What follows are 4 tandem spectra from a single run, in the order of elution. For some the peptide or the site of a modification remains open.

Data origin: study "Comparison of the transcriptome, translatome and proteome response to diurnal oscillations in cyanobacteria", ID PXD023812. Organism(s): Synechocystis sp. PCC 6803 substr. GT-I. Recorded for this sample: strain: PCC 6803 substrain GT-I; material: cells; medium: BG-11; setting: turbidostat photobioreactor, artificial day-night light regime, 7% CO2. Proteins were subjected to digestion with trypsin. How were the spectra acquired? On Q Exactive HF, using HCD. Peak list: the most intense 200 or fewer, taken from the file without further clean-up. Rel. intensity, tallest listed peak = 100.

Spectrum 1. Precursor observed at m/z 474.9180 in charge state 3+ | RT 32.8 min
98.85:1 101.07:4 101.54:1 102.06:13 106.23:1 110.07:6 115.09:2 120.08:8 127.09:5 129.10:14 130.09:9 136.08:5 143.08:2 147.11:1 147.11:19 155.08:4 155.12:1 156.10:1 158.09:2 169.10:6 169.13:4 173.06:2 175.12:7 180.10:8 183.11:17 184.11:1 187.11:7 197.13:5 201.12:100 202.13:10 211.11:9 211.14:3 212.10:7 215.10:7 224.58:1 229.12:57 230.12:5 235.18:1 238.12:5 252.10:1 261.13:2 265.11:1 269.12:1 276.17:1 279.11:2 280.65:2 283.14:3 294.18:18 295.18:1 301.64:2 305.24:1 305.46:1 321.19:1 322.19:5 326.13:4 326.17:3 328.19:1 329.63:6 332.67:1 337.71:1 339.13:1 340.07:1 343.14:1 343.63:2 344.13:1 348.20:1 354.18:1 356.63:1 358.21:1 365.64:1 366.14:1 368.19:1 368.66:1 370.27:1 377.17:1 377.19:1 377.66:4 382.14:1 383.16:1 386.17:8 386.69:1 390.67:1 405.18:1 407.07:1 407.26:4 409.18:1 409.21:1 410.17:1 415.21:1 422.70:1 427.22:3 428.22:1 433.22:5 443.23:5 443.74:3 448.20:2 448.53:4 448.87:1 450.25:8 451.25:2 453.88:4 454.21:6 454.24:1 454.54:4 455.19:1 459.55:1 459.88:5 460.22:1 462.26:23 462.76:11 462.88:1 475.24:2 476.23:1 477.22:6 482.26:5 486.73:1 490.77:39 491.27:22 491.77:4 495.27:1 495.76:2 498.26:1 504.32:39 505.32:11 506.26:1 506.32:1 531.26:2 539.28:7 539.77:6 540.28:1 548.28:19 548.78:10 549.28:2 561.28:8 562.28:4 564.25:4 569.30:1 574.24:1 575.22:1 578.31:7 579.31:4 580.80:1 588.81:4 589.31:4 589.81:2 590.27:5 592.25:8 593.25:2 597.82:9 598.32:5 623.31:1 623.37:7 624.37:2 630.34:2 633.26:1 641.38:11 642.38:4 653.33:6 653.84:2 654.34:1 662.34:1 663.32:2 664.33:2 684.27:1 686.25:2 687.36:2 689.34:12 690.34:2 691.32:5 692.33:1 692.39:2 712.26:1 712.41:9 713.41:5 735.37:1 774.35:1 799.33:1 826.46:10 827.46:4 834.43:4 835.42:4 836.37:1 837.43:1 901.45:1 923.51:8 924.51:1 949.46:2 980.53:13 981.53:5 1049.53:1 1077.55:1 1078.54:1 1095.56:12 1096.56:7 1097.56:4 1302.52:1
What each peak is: immonium E = 102.06 | immonium H = 110.07 | immonium F = 120.08 | internal GP-CO = 127.09 | y(1)-H2O = 129.10 | y(1)-NH3 = 130.09 | y(1) = 147.11 | internal GP = 155.08 | internal N[+0.9840]G = 173.06 | internal PN-CO = 184.11 | internal VN[+0.9840]-CO = 187.11 | a(2) = 201.12 | a(2)+i = 202.13 | b(2)-H2O = 211.11 | internal PL = 211.14 | internal PN = 212.10 | internal VN[+0.9840] = 215.10 | b(2) = 229.12 | b(2)+i = 230.12 | internal GPN = 269.12 | y(2)-H2O = 276.17 | internal PNA = 283.14 | y(2) = 294.18 | y(2)+i = 295.18 | y(5)(2+) = 321.19 | b(3) = 328.19 | y(6)-NH3(2+) = 348.20 | internal PLF = 358.21 | y(3) = 407.26 | y(8)(2+) = 462.26 | y(8)(2+)+i = 462.76 | y(9)-NH3(2+) = 482.26 | y(9)(2+) = 490.77 | y(9)(2+)+i = 491.27 | y(9)(2+)+2i = 491.77 | internal HPLF = 495.27 | y(4) = 504.32 | y(4)+i = 505.32 | y(4)+2i = 506.32 | y(10)(2+) = 548.28 | y(10)(2+)+i = 548.78 | y(11)-NH3(2+) = 589.31 | y(11)-NH3(2+)+i = 589.81 | y(11)(2+) = 597.82 | y(11)(2+)+i = 598.32 | internal PNAHPL = 630.34 | y(5) = 641.38 | y(5)+i = 642.38 | y(12)-H2O(2+) = 653.33 | y(12)-H2O(2+)+i = 653.84 | y(12)-H2O(2+)+2i = 654.34 | y(12)(2+) = 662.34 | y(6) = 712.41 | y(6)+i = 713.41 | y(7) = 826.46 | y(7)+i = 827.46 | y(8) = 923.51 | y(8)+i = 924.51 | y(9) = 980.53 | y(9)+i = 981.53 | y(10) = 1095.56 | y(10)+i = 1096.56 | y(10)+2i = 1097.56
ID: VEVN[+0.9840]GPNAHPLFK (confidence 99%)

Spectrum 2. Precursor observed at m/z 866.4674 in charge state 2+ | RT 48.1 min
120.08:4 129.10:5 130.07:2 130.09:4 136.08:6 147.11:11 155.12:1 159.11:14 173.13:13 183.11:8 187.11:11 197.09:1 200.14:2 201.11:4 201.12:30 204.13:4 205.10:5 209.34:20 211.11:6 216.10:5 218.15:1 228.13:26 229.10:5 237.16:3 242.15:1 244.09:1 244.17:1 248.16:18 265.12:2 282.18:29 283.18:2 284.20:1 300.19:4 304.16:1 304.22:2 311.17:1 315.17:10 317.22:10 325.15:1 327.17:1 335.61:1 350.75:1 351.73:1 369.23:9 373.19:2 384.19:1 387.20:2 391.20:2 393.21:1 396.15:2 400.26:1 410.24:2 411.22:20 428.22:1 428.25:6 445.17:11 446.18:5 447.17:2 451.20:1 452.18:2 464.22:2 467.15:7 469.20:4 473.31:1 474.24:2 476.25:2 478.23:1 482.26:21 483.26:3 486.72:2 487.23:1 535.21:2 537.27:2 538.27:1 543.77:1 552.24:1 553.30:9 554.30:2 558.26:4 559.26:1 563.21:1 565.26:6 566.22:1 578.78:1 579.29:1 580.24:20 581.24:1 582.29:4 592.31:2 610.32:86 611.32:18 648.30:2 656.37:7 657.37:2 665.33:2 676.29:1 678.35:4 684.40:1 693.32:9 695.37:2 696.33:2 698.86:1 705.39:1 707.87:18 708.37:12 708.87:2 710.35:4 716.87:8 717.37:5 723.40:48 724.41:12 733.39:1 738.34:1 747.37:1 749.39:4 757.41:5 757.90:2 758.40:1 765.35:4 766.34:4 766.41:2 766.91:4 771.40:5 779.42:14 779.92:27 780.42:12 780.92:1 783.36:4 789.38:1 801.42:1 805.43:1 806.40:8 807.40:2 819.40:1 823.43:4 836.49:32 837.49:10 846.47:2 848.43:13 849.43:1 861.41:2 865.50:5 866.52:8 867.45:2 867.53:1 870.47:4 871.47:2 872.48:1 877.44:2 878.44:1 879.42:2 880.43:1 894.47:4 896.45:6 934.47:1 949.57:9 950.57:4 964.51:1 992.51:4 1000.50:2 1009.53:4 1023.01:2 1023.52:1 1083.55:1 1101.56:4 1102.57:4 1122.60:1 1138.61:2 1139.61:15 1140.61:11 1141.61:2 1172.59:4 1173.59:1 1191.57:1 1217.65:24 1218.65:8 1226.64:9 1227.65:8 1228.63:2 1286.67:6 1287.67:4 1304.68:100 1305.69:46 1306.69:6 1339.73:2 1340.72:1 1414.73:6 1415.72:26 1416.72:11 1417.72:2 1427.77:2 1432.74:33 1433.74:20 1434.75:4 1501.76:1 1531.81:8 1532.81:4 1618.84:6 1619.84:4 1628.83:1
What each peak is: y(1)-H2O = 129.10 | y(1)-NH3 = 130.09 | immonium Y = 136.08 | y(1) = 147.11 | internal SV-CO = 159.11 | a(2) = 173.13 | b(2)-H2O = 183.11 | internal SV = 187.11 | internal VQ-CO = 200.14 | b(2) = 201.12 | internal N[-17.0265]L = 211.11 | internal QS = 216.10 | internal VQ = 228.13 | internal IGA = 242.15 | y(2) = 248.16 | internal YT = 265.12 | b(3)-H2O = 282.18 | b(3)-H2O+i = 283.18 | internal LIG = 284.20 | b(3) = 300.19 | internal SVQ = 315.17 | y(3)-H2O = 393.21 | a(4) = 400.26 | b(4)-H2O = 410.24 | y(3) = 411.22 | b(4) = 428.25 | y(4) = 482.26 | y(4)+i = 483.26 | y(5) = 553.30 | y(5)+i = 554.30 | y(6)-H2O = 592.31 | y(6) = 610.32 | y(6)+i = 611.32 | y(7)-H2O = 705.39 | y(14)-H2O(2+) = 707.87 | y(14)-H2O(2+)+i = 708.37 | y(14)-H2O(2+)+2i = 708.87 | y(14)(2+) = 716.87 | y(14)(2+)+i = 717.37 | y(7) = 723.40 | y(7)+i = 724.41 | y(15)-H2O(2+) = 757.41 | y(15)-H2O(2+)+i = 757.90 | y(15)-H2O(2+)+2i = 758.40 | b(8)-H2O = 765.35 | b(8)-NH3 = 766.34 | y(15)(2+) = 766.41 | b(8) = 783.36 | y(8) = 836.49 | y(8)+i = 837.49 | b(9)-H2O = 878.44 | b(9)-NH3 = 879.42 | b(9)-NH3+i = 880.43 | b(9) = 896.45 | y(9) = 949.57 | y(9)+i = 950.57 | b(10)-NH3 = 992.51 | b(10) = 1009.53 | y(12) = 1217.65 | y(12)+i = 1218.65 | y(13)-H2O = 1286.67 | y(13)-H2O+i = 1287.67 | y(13) = 1304.68 | y(13)+i = 1305.69 | y(13)+2i = 1306.69 | y(14)-H2O = 1414.73 | y(14)-NH3 = 1415.72 | y(14)-NH3+i = 1416.72 | y(14)-NH3+2i = 1417.72 | y(14) = 1432.74 | y(14)+i = 1433.74 | y(14)+2i = 1434.75 | y(15) = 1531.81 | y(15)+i = 1532.81 | y(16) = 1618.84 | y(16)+i = 1619.84
ID: ISVQSNGN[-17.0265]LLIGAAYTK (confidence 40%); or ISVQSN[-17.0265]GNLLIGAAYTK (confidence 35%); or something else (confidence 25%)
The site of the modification is ambiguous.

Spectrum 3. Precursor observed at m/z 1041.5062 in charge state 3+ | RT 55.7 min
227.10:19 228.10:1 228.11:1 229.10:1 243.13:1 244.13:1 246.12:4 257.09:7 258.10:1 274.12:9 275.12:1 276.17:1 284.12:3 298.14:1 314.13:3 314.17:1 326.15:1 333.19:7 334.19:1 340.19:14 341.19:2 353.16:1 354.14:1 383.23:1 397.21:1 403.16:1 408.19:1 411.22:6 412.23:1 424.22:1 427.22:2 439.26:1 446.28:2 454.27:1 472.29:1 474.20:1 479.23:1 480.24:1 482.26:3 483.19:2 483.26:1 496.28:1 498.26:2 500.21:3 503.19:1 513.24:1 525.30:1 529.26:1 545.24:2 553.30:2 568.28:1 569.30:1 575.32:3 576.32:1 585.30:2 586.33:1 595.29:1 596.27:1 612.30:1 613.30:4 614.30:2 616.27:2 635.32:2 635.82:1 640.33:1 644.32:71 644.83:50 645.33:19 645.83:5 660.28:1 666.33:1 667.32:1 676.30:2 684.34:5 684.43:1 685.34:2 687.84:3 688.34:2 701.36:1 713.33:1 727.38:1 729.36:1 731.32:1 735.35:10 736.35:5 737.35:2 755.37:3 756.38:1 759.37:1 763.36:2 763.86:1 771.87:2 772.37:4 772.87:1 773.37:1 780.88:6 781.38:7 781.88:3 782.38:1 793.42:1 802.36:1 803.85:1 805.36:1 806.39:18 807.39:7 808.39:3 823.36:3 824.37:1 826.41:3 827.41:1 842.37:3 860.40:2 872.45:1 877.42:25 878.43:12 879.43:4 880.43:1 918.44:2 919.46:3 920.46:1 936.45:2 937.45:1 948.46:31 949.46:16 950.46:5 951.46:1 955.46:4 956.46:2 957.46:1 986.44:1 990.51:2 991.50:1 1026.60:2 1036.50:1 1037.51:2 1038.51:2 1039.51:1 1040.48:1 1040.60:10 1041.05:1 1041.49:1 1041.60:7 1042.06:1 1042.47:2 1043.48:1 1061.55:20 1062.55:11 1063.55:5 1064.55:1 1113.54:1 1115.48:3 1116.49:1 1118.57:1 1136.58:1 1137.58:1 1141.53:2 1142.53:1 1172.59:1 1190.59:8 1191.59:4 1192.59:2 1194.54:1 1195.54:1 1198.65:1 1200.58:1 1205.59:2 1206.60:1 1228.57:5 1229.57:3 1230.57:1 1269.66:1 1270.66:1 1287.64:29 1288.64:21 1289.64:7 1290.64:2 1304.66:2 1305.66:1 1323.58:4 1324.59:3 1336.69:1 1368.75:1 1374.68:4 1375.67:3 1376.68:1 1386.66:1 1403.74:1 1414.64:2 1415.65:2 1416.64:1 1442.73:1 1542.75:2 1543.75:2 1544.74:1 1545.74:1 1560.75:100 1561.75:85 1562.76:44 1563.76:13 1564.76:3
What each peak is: internal PAD = 284.12 | internal EPA = 298.14 | internal LEP = 340.19 | internal LEP+i = 341.19 | internal GLEP = 397.21 | internal LEPA = 411.22 | internal LEPA+i = 412.23 | y(4) = 472.29 | internal PADLV = 496.28 | y(6) = 586.33 | y(13)-NH3(2+) = 644.32 | y(13)-NH3(2+)+i = 644.83 | y(13)-NH3(2+)+2i = 645.33 | y(13)-NH3(2+)+3i = 645.83 | y(7)-NH3 = 684.34 | y(7)-NH3+i = 685.34 | y(7) = 701.36 | y(8)-NH3 = 755.37 | y(8)-NH3+i = 756.38 | b(16)(2+) = 803.85 | b(17)(2+) = 860.40 | y(9) = 919.46 | y(9)+i = 920.46 | y(10) = 990.51 | y(11) = 1118.57 | b(12) = 1194.54 | b(12)+i = 1195.54 | y(12) = 1205.59 | y(12)+i = 1206.60 | y(13)-NH3 = 1287.64 | y(13)-NH3+i = 1288.64 | y(13)-NH3+2i = 1289.64 | y(13)-NH3+3i = 1290.64 | y(13) = 1304.66 | y(13)+i = 1305.66 | b(13) = 1323.58 | b(13)+i = 1324.59 | y(14) = 1403.74 | prec(2+) = 1561.75
ID: SAVANAEHN[+0.9840]EGLEPADLVVSQAFADGGPSLR (confidence 40%); or SAVAN[+0.9840]AEHNEGLEPADLVVSQAFADGGPSLR (confidence 35%); or something else (confidence 25%)
The site of the modification is ambiguous.

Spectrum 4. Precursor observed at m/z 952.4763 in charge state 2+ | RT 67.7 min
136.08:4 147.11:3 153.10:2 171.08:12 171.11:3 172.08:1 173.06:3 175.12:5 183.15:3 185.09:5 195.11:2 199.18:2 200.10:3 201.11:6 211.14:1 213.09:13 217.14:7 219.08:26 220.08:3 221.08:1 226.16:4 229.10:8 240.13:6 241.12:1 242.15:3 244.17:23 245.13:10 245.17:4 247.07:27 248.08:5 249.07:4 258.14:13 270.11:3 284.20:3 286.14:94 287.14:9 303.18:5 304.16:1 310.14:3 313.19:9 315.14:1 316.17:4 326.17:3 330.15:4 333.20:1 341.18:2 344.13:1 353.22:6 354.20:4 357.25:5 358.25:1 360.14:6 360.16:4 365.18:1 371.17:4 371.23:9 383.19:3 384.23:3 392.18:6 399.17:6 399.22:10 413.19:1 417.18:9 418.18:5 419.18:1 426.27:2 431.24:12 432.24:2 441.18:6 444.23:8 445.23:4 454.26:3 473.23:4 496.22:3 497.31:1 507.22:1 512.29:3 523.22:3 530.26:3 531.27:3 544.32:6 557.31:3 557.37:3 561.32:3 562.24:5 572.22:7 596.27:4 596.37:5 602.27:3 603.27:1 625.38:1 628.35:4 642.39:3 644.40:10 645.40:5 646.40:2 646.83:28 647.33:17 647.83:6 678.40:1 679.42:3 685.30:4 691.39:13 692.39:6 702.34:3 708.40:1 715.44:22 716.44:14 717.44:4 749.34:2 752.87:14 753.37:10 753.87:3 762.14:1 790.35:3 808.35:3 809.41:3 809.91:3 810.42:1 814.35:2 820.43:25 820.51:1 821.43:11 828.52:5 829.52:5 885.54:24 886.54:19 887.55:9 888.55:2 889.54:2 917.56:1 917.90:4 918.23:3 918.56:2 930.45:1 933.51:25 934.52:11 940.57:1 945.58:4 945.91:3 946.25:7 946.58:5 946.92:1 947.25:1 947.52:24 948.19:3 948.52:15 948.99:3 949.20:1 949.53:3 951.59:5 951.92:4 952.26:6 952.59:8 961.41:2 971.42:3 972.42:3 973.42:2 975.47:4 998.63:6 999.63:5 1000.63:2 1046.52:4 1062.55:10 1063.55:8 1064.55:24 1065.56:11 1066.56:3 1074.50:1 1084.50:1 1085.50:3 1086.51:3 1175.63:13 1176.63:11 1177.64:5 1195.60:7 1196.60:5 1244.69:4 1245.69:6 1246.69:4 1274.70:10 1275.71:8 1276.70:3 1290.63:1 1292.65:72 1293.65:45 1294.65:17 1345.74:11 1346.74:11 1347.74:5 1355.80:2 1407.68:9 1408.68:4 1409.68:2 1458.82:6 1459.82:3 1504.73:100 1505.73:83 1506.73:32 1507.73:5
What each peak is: b(2) = 173.06 | y(1) = 175.12 | internal LP-CO = 183.15 | internal PD-CO = 185.09 | internal PM-CO = 201.11 | internal LP = 211.14 | internal PD = 213.09 | internal MI-CO = 217.14 | internal PM = 229.10 | internal IQ = 242.15 | internal MI = 245.13 | a(3) = 258.14 | b(3) = 286.14 | b(3)+i = 287.14 | y(2) = 303.18 | internal PDP = 310.14 | internal LPD = 326.17 | internal DPM = 344.13 | a(4) = 371.23 | b(4) = 399.22 | y(3) = 431.24 | y(3)+i = 432.24 | internal PDPM = 441.18 | internal PMMI = 473.23 | y(4) = 544.32 | internal PDPMM = 572.22 | internal PMMIE = 602.27 | internal PMMIE+i = 603.27 | y(10)(2+) = 646.83 | y(10)(2+)+i = 647.33 | y(10)(2+)+2i = 647.83 | internal PDPMMI = 685.30 | y(5) = 691.39 | y(5)+i = 692.39 | internal PMMIEF = 749.34 | y(12)(2+) = 752.87 | y(12)(2+)+i = 753.37 | y(12)(2+)+2i = 753.87 | y(13)(2+) = 809.41 | y(13)(2+)+i = 809.91 | y(13)(2+)+2i = 810.42 | y(6) = 820.43 | y(6)+i = 821.43 | y(7) = 933.51 | y(7)+i = 934.52 | y(8) = 1064.55 | y(8)+i = 1065.56 | y(8)+2i = 1066.56 | y(9) = 1195.60 | y(9)+i = 1196.60 | y(10) = 1292.65 | y(10)+i = 1293.65 | y(10)+2i = 1294.65 | y(11) = 1407.68 | y(11)+i = 1408.68 | y(11)+2i = 1409.68 | y(12) = 1504.73 | y(12)+i = 1505.73 | y(12)+2i = 1506.73 | y(12)+3i = 1507.73
ID: GDLLPDPMMIEFIQQR with an M+1 precursor (confidence 99%)